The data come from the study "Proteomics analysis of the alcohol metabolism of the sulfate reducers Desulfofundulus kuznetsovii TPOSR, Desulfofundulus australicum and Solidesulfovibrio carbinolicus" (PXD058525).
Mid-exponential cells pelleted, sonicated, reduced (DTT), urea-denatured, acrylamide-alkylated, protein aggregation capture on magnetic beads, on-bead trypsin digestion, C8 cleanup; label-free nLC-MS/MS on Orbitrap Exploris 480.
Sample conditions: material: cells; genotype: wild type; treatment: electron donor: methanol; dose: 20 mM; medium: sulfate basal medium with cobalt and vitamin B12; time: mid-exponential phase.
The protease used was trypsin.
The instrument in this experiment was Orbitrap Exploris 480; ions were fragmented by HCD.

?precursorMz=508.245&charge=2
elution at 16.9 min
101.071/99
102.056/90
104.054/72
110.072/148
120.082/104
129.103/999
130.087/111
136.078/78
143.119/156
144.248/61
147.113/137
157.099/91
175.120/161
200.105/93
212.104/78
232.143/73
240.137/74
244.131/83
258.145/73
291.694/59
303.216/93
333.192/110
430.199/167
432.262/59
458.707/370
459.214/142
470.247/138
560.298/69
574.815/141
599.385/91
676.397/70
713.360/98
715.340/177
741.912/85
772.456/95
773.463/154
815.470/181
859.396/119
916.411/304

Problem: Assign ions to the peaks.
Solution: 175.120 y1 +R | 232.143 y2 +G | 333.192 y3 +T | 470.247 y4 +H | 715.340 y7 +GGM | 859.396 y9 +GS | 430.199 y9++ | 916.411 y10 +G | 458.707 y10++ | 157.099 b2 +VG | 129.103 a2 | 104.054 immonium M | 110.072 immonium H

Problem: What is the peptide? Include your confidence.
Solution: VGGSGGMHTGR
Estimated probability: 99%

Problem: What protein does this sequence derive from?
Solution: DRTGG domain-containing protein (C3Y92_14175, A0A4P6HNG3, Solidesulfovibrio carbinolicus), residues 112 to 122.